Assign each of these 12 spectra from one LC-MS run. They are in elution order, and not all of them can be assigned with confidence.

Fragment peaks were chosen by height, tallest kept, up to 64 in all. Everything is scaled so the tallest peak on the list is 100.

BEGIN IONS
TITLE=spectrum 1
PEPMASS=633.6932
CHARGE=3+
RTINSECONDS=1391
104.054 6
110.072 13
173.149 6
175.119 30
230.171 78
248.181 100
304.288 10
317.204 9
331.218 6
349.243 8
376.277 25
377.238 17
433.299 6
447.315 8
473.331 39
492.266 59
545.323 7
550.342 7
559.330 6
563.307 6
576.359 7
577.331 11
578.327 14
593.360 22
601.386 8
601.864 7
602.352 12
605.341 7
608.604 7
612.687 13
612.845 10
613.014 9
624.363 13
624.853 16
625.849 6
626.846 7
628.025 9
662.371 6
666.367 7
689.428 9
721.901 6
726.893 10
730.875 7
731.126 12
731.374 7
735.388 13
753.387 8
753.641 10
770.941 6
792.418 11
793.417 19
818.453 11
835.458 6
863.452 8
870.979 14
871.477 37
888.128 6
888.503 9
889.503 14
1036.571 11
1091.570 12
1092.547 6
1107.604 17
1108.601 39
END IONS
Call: (tmt)-EVC(cam)K(tmt)NYAEAK(tmt)
Est. probability: 90%
Residues whose order the peaks leave open: V2-N5
Assignments: 230.171 = whole tag, 331.218 = a1, 376.277 = y1, 447.315 = y2, 545.323 = b5++, 559.330 = y3-NH3, 576.359 = y3, 626.846 = b6++, 628.025 = prec-NH3+++, 662.371 = b7++, 726.893 = b8++, 753.387 = b9-H2O++, 770.941 = y9++, 793.417 = y5-NH3

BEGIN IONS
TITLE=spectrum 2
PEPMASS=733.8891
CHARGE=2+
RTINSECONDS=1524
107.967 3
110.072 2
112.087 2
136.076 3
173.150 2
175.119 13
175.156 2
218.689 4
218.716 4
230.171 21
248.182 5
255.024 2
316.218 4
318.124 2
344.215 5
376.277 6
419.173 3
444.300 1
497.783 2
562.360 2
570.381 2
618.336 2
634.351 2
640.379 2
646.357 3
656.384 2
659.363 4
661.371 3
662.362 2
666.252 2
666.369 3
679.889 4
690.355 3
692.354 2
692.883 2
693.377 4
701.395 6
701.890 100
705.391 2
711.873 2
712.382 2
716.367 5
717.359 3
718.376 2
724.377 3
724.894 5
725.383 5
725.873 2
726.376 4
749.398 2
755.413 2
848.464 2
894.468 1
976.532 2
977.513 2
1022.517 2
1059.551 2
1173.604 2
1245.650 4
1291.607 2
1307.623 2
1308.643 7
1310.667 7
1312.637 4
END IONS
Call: (tmt)-NM(ox)QVTVLTC(cam)R
Est. probability: 90%
Residues whose order the peaks leave open: T5-C9
Assignments: 112.087 = R-NH3 immonium, 175.119 = y1, 230.171 = whole tag, 316.218 = a1, 318.124 = y2-NH3, 344.215 = b1, 419.173 = y3-NH3, 701.890 = prec-CH4SO++, 718.376 = b4, 725.383 = prec-NH3++, 749.398 = y6, 848.464 = y7, 976.532 = y8

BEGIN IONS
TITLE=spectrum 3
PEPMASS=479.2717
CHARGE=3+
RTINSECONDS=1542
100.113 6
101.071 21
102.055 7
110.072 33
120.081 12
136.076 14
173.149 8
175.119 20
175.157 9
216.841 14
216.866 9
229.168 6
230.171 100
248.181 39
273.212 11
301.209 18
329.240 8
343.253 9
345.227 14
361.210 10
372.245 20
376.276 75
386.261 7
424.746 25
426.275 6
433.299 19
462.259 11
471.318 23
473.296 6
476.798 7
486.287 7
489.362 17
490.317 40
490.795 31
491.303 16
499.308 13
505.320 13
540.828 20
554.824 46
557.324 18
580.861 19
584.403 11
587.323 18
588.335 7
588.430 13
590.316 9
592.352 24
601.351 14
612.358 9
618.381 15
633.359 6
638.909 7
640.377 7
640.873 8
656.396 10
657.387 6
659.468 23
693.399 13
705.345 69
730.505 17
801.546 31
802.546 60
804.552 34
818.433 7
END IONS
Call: (tmt)-MTQDLQNK(tmt)
Est. probability: 99%
Residues whose order the peaks leave open: none
Assignments: 101.071 = Q immonium, 230.171 = whole tag, 361.210 = b1, 376.276 = y1, 462.259 = b2, 473.296 = y2-NH3, 490.317 = y2, 590.316 = b3, 601.351 = y3-NH3, 618.381 = y3, 705.345 = b4, 818.433 = b5

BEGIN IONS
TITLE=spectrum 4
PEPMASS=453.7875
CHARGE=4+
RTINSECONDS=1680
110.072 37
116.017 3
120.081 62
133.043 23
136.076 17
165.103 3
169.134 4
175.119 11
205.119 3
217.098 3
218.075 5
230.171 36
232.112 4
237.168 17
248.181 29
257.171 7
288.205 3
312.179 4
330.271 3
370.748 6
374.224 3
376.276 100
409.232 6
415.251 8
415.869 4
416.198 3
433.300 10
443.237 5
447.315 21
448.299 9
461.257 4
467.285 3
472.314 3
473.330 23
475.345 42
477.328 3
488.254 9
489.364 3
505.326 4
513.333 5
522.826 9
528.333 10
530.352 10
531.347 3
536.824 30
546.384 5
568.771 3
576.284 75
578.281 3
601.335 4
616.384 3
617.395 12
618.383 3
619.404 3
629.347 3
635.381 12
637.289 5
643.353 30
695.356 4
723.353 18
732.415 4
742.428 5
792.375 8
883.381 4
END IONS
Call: (tmt)-EEINK(tmt)PPVAK(tmt)
Est. probability: 99%
Residues whose order the peaks leave open: E1-E2, N4-K5
Assignments: 230.171 = whole tag, 370.748 = y5++, 376.276 = y1, 447.315 = y2, 488.254 = b2, 536.824 = b5++, 546.384 = y3, 601.335 = b3
Probably co-isolated: (tmt)-GSSDFC(cam)VK(tmt) [z=3] - 374.224 = b2, 461.257 = b3, 475.345 = y2, 576.284 = b4, 723.353 = b5, 883.381 = b6

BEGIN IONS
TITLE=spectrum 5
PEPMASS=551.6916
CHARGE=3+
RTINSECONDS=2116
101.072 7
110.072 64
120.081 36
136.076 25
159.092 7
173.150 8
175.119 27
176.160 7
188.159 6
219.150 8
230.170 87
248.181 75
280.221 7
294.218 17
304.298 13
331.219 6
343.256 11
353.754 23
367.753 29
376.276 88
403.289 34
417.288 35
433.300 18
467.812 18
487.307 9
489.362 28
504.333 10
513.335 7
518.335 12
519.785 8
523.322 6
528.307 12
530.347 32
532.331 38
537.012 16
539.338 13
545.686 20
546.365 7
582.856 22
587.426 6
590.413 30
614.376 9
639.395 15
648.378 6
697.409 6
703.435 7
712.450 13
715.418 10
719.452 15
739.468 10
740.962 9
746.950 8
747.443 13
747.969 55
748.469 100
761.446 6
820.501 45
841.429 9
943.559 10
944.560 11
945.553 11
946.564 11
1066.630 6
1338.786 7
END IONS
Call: (tmt)-K(tmt)FVTETLK(tmt)
Est. probability: 99%
Residues whose order the peaks leave open: none
Assignments: 120.081 = F immonium, 230.170 = whole tag, 294.218 = b1++, 367.753 = b2++, 376.276 = y1, 417.288 = b3++, 467.812 = b4++, 489.362 = y2, 523.322 = b5-H2O++, 532.331 = b5++, 545.686 = prec-H2O+++, 582.856 = b6++, 587.426 = b1, 590.413 = y3, 639.395 = b7++, 719.452 = y4, 820.501 = y5, 1066.630 = y7

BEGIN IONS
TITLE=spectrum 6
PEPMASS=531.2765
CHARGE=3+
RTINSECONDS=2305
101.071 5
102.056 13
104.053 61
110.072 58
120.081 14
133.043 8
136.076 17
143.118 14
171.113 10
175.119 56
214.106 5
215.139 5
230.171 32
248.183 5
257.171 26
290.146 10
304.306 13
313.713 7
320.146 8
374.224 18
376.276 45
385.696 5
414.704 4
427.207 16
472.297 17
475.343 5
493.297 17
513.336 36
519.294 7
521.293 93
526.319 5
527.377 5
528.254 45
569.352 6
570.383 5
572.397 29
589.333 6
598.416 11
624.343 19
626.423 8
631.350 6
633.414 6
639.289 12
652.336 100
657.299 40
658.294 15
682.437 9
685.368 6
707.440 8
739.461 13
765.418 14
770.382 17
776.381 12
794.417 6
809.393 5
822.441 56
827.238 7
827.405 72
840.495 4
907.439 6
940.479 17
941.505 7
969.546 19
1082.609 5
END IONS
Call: (tmt)-GSFMLGLETHDR
Est. probability: 99%
Residues whose order the peaks leave open: G1-S2
Assignments: 102.056 = E immonium, 104.053 = M immonium, 110.072 = H immonium, 120.081 = F immonium, 143.118 = int. LG-CO, 171.113 = int. LG, 175.119 = y1, 214.106 = y3++, 230.171 = whole tag, 290.146 = y2, 320.146 = y5-H2O++, 374.224 = b2, 385.696 = y6++, 427.207 = y3, 493.297 = a3, 521.293 = b3, 528.254 = y4, 624.343 = a4, 639.289 = y5-H2O, 652.336 = b4, 657.299 = y5, 765.418 = b5, 770.382 = y6, 809.393 = y7-H2O, 822.441 = b6, 827.405 = y7, 940.479 = y8

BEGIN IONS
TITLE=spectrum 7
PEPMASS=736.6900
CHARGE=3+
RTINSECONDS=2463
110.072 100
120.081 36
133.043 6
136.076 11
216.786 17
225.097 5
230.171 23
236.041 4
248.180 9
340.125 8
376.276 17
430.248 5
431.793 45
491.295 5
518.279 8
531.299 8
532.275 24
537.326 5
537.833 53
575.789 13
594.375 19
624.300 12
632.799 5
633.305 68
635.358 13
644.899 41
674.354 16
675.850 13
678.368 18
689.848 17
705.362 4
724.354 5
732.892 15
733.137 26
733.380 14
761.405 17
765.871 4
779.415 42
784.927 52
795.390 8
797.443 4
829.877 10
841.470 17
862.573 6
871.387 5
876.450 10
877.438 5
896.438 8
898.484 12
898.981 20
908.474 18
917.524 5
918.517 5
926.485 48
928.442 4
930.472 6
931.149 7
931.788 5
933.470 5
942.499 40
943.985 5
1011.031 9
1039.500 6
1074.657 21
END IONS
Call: (tmt)-FNVDGNYC(cam)LTC(cam)GSDK(tmt)
Est. probability: 90%
Residues whose order the peaks leave open: F1-N6, C8-L9, G12-S13
Assignments: 120.081 = F immonium, 133.043 = C(cam) immonium, 136.076 = Y immonium, 230.171 = whole tag, 376.276 = y1, 491.295 = y2, 635.358 = y4, 795.390 = y5, 876.450 = b6, 896.438 = y6, 1039.500 = b7

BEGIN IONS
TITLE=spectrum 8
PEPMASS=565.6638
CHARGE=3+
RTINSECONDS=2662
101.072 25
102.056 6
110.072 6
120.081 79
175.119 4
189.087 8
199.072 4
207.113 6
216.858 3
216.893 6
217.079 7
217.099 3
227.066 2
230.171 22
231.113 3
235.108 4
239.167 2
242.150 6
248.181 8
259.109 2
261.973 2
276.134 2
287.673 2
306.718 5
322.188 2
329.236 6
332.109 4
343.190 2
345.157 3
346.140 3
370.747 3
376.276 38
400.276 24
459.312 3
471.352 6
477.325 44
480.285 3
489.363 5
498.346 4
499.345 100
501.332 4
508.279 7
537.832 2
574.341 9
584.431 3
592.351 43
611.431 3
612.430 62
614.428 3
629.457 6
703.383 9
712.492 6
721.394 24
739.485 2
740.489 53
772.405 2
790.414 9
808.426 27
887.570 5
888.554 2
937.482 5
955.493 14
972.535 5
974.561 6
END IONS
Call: (tmt)-VAVIQFSEDTK(tmt)
Est. probability: 99%
Residues whose order the peaks leave open: none
Assignments: 101.072 = Q immonium, 102.056 = E immonium, 120.081 = F immonium, 207.113 = int. FS-CO, 217.099 = int. FS-H2O, 230.171 = whole tag, 235.108 = int. FS, 239.167 = y2++, 242.150 = int. IQ, 276.134 = int. QF, 287.673 = y3-H2O++, 329.236 = b1, 332.109 = int. SED, 376.276 = y1, 400.276 = b2, 459.312 = y2-H2O, 471.352 = a3, 477.325 = y2, 499.345 = b3, 574.341 = y3-H2O, 584.431 = a4, 592.351 = y3, 612.430 = b4, 703.383 = y4-H2O, 712.492 = a5, 721.394 = y4, 740.489 = b5, 790.414 = y5-H2O, 808.426 = y5, 937.482 = y6-H2O, 955.493 = y6

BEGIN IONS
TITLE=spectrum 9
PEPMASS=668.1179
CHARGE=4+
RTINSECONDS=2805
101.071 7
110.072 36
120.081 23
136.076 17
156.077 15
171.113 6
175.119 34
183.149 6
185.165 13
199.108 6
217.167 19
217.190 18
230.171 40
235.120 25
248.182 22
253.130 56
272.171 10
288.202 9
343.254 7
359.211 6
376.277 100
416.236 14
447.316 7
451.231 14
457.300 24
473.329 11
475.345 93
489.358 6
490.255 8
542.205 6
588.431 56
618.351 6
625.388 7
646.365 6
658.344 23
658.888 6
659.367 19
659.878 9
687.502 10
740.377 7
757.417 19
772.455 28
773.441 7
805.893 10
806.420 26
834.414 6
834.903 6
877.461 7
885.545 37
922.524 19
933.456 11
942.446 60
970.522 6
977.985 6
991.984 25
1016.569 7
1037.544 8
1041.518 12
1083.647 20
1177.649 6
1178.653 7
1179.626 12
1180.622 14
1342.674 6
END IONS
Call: (tmt)-EMPAVQLDTQHMGTDVVIVK(tmt)
Est. probability: 99%
Residues whose order the peaks leave open: P3-A4, Q6-Q10, T14-D15
Assignments: 101.071 = Q immonium, 110.072 = H immonium, 171.113 = int. AV, 230.171 = whole tag, 359.211 = b1, 376.277 = y1, 475.345 = y2, 490.255 = b2, 588.431 = y3, 658.344 = b4, 687.502 = y4, 740.377 = b11++, 757.417 = b5, 805.893 = b12++, 834.414 = b13++, 933.456 = b15-H2O++, 942.446 = b15++, 991.984 = b16++, 1041.518 = b17++, 1342.674 = b10

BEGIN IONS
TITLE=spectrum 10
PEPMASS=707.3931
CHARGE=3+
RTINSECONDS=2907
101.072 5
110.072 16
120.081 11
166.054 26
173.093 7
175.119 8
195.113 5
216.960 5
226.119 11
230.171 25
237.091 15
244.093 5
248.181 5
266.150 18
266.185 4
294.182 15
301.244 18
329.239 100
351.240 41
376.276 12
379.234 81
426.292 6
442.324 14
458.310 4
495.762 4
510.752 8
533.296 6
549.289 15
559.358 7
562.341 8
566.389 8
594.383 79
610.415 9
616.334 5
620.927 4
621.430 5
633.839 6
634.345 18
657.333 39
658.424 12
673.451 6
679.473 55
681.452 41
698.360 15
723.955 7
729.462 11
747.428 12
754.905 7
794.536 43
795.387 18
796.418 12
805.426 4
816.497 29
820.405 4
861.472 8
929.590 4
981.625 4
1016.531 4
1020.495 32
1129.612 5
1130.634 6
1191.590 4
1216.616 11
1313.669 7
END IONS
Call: (tmt)-TAMTLNESNISAVTGLIR
Est. probability: 90%
Residues whose order the peaks leave open: T1-M3, E7-N9, G15-I17
Assignments: 175.119 = y1, 230.171 = whole tag, 458.310 = y4, 533.296 = b3, 559.358 = y5, 616.334 = b4-H2O, 634.345 = b4, 658.424 = y6, 729.462 = y7, 747.428 = b5, 816.497 = y8, 861.472 = b6, 1191.590 = b9

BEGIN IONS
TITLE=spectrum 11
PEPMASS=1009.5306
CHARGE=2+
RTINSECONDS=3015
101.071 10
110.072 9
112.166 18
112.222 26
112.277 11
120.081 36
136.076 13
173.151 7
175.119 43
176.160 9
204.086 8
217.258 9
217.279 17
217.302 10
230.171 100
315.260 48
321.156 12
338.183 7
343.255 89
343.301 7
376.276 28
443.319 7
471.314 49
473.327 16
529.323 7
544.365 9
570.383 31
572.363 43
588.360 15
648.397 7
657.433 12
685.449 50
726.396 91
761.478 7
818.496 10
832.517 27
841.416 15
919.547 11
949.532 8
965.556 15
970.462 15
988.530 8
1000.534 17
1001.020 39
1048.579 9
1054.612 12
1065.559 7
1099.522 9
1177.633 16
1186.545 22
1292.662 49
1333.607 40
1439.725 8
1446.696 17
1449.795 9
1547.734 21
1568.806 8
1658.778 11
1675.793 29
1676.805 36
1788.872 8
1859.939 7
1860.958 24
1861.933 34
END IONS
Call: (tmt)-IQTIFSEEDFQLYR
Est. probability: 99%
Residues whose order the peaks leave open: Q11-L12
Assignments: 101.071 = Q immonium, 120.081 = F immonium, 136.076 = Y immonium, 175.119 = y1, 230.171 = whole tag, 315.260 = a1, 321.156 = y2-NH3, 338.183 = y2, 343.255 = b1, 443.319 = a2, 471.314 = b2, 544.365 = a3, 572.363 = b3, 685.449 = b4, 726.396 = y5, 832.517 = b5, 841.416 = y6, 919.547 = b6, 970.462 = y7, 1000.534 = prec-H2O++, 1001.020 = prec-NH3++, 1048.579 = b7, 1177.633 = b8, 1186.545 = y9, 1292.662 = b9, 1333.607 = y10, 1439.725 = b10, 1446.696 = y11, 1547.734 = y12, 1658.778 = y13-NH3, 1675.793 = y13, 1676.805 = y13 iso1

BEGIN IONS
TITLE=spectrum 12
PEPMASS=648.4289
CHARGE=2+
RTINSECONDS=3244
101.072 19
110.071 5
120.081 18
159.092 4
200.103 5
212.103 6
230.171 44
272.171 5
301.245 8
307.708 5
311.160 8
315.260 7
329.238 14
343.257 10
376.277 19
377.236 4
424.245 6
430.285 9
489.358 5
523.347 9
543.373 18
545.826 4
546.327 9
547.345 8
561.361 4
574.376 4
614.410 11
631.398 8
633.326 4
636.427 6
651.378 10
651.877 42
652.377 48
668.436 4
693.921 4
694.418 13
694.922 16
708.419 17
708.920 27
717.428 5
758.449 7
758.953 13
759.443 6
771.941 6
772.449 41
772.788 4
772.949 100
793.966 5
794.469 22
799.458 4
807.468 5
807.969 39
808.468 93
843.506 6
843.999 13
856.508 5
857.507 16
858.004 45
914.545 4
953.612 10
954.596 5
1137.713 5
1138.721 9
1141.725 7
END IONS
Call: (tmt)-IGFLLFK(tmt)
Est. probability: 45%
Competing matches: (tmt)-IGFILFK(tmt) (45%)
The I/L forms fit the peaks equally well.
Assignments for the first candidate: 120.081 = F immonium, 230.171 = whole tag, 315.260 = a1, 343.257 = b1, 376.277 = y1, 523.347 = y2, 547.345 = b3, 636.427 = y3, 953.612 = y6

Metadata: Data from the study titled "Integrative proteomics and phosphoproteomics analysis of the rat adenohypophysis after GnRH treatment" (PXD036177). The sample originates from Rattus norvegicus. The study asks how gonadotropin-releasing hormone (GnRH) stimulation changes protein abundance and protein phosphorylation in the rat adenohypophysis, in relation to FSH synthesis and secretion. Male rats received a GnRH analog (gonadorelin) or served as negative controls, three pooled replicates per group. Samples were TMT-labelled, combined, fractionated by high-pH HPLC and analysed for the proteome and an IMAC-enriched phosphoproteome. Adenohypophysis lysed in 8 M urea, reduced, alkylated, trypsin digested, TMT labelled, high-pH reverse-phase fractionated, IMAC phosphopeptide enrichment; EASY-nLC 1200 nanoLC coupled to Q Exactive HF-X, DDA, MaxQuant. Conditions of this sample: material: adenohypophysis; multiplexed conditions: negative control and GnRH (gonadorelin) treated. Enzyme used for proteolysis: trypsin. Fragmentation was carried out by HCD.